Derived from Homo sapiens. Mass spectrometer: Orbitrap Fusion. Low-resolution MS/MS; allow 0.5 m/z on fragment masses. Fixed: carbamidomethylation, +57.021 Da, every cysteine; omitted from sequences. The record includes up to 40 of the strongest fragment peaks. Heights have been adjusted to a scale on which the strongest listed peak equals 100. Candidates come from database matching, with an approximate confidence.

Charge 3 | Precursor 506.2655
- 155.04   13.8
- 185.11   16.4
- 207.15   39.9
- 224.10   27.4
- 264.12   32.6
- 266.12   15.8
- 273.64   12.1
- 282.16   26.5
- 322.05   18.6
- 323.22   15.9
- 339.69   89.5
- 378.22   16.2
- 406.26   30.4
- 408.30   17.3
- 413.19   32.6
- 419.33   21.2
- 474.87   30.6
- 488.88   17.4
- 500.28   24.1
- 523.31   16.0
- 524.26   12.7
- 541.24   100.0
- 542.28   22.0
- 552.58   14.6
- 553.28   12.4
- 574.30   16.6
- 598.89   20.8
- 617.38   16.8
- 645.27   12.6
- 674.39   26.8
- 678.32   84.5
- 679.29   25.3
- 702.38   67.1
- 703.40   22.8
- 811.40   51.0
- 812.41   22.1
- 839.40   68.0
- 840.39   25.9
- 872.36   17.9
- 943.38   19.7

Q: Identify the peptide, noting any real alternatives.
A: GR(+10.01)PGPVAGHHQMPR(+10.01) [99%]

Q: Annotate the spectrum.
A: 185.11 (y1), 207.15 (y3^2 or b2-17), 224.10 (b2), 264.12 (y2-18), 282.16 (y2), 339.69 (y5^2), 378.22 (b4), 408.30 (y6^2), 413.19 (y3), 488.88 (b10^2), 500.28 (precursor-18^3), 523.31 (y4-18), 541.24 (y4), 542.28 (y4 isotope), 553.28 (b11^2), 574.30 (b6), 598.89 (y11^2), 645.27 (b7), 678.32 (y5), 679.29 (y5 isotope), 702.38 (b8), 703.40 (b8 isotope), 839.40 (b9), 840.39 (b9 isotope), 872.36 (y7), 943.38 (y8)

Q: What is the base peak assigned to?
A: At m/z 541.24: y4, corresponding to the last 4 residues (QMPR), charge 1+.